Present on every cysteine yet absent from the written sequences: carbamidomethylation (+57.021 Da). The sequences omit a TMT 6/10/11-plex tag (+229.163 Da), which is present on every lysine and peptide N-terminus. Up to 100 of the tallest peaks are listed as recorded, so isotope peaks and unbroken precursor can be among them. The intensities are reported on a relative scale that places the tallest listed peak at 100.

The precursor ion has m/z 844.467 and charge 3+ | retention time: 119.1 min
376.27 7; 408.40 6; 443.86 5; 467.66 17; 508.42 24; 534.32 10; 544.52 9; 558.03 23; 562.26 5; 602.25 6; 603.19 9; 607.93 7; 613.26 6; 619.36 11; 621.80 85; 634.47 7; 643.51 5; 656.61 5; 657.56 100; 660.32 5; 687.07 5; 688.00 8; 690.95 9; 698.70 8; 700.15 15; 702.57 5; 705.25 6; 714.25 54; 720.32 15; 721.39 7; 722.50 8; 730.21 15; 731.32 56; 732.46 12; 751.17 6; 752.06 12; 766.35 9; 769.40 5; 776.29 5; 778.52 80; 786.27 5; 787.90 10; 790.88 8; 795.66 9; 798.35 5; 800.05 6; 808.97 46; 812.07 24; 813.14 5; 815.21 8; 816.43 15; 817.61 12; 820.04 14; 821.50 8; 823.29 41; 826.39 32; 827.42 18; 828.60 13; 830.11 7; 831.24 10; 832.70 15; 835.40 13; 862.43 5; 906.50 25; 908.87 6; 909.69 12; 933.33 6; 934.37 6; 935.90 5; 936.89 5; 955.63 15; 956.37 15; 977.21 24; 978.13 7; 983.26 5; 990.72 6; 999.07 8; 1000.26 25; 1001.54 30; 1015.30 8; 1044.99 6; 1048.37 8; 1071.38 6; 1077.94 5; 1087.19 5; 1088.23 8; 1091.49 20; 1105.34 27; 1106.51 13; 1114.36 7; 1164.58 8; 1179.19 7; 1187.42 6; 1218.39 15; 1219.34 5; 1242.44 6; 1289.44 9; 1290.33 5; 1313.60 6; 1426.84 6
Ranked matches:
- KVEAEVQAIQEQVSSQGSR | 0.99
Monoisotopic mass: 2530.3757 Da
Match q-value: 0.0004
Taxon: Homo sapiens
Residues the ladder does not order: K1-A4, E11-Q12, S15-S18
Fragment annotation: 508.42 = b5²⁺; 534.32 = y5; 558.03 = b6²⁺; 603.19 = y6-H2O; 621.80 = b7²⁺; 657.56 = b8²⁺; 714.25 = b9²⁺; 720.32 = y7; 721.39 = y7+i; 798.35 = b3-NH3; 823.29 = y15²⁺; 831.24 = y8-NH3; 906.50 = b12²⁺; 956.37 = b13²⁺; 977.21 = y9; 978.13 = y9+i; 1105.34 = y10; 1106.51 = y10+i; 1179.19 = b18²⁺; 1218.39 = y11; 1219.34 = y11+i; 1289.44 = y12; 1290.33 = y12+i; 1313.60 = b8; 1426.84 = b9

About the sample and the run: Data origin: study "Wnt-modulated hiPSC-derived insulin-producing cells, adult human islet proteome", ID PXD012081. The sample originates from Homo sapiens. Sample details: run type: fraction series; material: hiPSC-derived pancreatic endocrine cells and adult pancreatic islets (mixed in TMT pool); extract: basic pH reversed-phase peptide fraction. Digestion enzyme: trypsin. The spectra come from Orbitrap Fusion, and fragmentation was by CID. Fragments were measured at unit resolution, so match them within 0.5 m/z.